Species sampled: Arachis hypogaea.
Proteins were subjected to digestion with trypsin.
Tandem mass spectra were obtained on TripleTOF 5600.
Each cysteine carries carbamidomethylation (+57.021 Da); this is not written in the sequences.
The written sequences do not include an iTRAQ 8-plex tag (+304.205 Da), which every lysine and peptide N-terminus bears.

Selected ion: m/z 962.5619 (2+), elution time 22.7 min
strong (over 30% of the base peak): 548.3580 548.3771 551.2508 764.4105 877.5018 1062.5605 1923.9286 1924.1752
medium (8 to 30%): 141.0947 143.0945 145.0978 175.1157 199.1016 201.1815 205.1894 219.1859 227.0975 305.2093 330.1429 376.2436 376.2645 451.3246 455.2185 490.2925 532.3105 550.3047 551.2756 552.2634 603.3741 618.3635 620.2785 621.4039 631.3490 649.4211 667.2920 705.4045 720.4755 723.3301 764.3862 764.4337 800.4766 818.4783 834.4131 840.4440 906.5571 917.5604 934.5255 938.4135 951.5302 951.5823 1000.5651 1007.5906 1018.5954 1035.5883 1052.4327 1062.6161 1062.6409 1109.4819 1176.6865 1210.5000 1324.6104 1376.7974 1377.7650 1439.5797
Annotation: 451.3246 y1; 490.2925 b2; 548.3771 y2; 618.3635 b3; 649.4211 y3; 705.4045 b4; 720.4755 y4; 800.4766 b5-H2O; 818.4783 b5; 906.5571 y5; 917.5604 b6; 1000.5651 b7-H2O; 1007.5906 y6; 1018.5954 b7
Match: GQQSLVTWATPK
P(correct): 90%
Modified residues: only the fixed ones; Elemental formula: C73[13C]14H142N22[15N]2O24; Explained intensity: 18%; Bond coverage: 10 of 11; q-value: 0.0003; Neutral mass: 1923.109 Da; Order taken from the database: G1-Q2